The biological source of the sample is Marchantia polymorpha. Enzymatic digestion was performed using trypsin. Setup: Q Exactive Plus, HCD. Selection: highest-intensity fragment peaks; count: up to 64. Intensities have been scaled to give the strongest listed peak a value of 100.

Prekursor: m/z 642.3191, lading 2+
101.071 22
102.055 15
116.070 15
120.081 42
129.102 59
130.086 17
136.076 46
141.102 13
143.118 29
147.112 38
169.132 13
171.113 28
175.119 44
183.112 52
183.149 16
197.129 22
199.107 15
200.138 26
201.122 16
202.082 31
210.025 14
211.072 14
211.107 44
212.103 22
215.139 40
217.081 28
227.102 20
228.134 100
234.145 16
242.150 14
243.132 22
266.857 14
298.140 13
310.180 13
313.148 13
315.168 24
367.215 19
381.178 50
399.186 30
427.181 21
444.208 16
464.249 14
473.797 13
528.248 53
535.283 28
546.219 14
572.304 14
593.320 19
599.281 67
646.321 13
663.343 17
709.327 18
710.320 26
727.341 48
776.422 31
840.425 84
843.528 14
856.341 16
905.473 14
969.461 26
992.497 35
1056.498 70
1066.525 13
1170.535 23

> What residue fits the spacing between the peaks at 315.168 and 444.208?
Gap 129.040: glutamate (E), residue mass 129.043.

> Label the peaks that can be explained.
147.112 → y(1) +K
234.145 → y(2) +S
381.178 → y(3) +M(ox)
528.248 → y(4) +F
599.281 → y(5) +A
727.341 → y(6) +Q
840.425 → y(7) +L
969.461 → y(8) +E
1056.498 → y(9) +S
1170.535 → y(10) +N
228.134 → b(2) +LN
315.168 → b(3) +S
444.208 → b(4) +E
129.102 → y(1)-H2O
130.086 → y(1)-NH3
464.249 → y(4)-CH4SO
535.283 → y(5)-CH4SO
663.343 → y(6)-CH4SO
709.327 → y(6)-H2O
710.320 → y(6)-NH3
776.422 → y(7)-CH4SO
905.473 → y(8)-CH4SO
992.497 → y(9)-CH4SO
211.107 → b(2)-NH3
298.140 → b(3)-NH3
427.181 → b(4)-NH3
200.138 → a(2)
202.082 → int(NS)
215.139 → int(EL-CO)
217.081 → int(SE)
242.150 → int(LQ)
243.132 → int(EL)
101.071 → immonium Q
102.055 → immonium E
120.081 → immonium F

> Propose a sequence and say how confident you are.
1. LNSELQAFM(ox)SK (0.99)

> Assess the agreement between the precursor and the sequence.
By calculation the m/z is 642.3186, which means an error of +0.7 ppm.

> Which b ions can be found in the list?
b2, b3 and b4.

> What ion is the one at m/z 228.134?
The peak at m/z 228.134 is b(2): the first 2 residues (LN), charge 1+.